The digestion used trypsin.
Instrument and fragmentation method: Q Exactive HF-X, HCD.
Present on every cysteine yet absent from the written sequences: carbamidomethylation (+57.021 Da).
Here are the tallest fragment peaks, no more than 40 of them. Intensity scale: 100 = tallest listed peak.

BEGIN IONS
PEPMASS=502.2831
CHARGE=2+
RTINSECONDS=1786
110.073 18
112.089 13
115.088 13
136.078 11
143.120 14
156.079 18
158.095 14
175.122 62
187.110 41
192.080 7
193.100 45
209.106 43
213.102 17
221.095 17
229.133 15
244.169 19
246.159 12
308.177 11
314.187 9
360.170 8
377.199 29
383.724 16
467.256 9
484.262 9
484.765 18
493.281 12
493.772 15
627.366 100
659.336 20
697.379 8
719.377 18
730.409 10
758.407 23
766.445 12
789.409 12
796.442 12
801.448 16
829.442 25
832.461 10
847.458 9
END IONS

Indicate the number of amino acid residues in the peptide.
Number of residues: 9.

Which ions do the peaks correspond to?
  175.122 y1 +R
  246.159 y2 +A
  627.366 y6
  314.187 y6++
  221.095 b2 +GY
  377.199 b3 +R
  659.336 b6 +PNA
  758.407 b7 +V
  829.442 b8 +A
  158.095 y1-NH3
  229.133 y2-NH3
  766.445 y7-NH3
  383.724 y7-NH3++
  360.170 b3-NH3
  193.100 a2
  730.409 a7
  801.448 a8
  493.281 prec-H2O++
  493.772 prec-NH3++
  112.089 R-NH3 immonium
  136.078 Y immonium

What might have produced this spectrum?
#1 GYRPNAVAR 0.99